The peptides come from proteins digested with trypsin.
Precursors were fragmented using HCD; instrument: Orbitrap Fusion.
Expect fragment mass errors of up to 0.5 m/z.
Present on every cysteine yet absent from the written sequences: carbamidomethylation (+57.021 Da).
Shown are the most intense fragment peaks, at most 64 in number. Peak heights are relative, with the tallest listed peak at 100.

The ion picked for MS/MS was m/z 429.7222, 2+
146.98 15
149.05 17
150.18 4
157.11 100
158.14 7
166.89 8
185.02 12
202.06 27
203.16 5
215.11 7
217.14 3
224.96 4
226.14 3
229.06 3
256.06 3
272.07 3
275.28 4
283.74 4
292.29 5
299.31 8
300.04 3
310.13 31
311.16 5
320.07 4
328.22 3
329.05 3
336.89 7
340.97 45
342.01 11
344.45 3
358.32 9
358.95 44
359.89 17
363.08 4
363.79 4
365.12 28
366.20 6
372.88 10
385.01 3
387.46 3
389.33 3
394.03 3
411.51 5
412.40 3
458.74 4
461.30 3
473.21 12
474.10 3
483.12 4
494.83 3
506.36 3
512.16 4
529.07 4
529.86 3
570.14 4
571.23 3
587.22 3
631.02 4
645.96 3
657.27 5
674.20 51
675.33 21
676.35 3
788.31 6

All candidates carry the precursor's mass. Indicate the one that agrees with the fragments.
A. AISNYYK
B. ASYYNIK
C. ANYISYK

The peptide is AISNYYK (A). The b and y ions that match come to 8 for A, 2 for B and 5 for C.

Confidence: confident
Peak labels: y_1 = 146.98, a_2 = 157.11, b_2-H2O = 166.89, b_2 = 185.02, b_3 = 272.07, y_2 = 310.13, y_3 = 473.21, y_3 iso1 = 474.10, y_4-NH3 = 570.14, y_4 = 587.22, y_5 = 674.20, y_5 iso1 = 675.33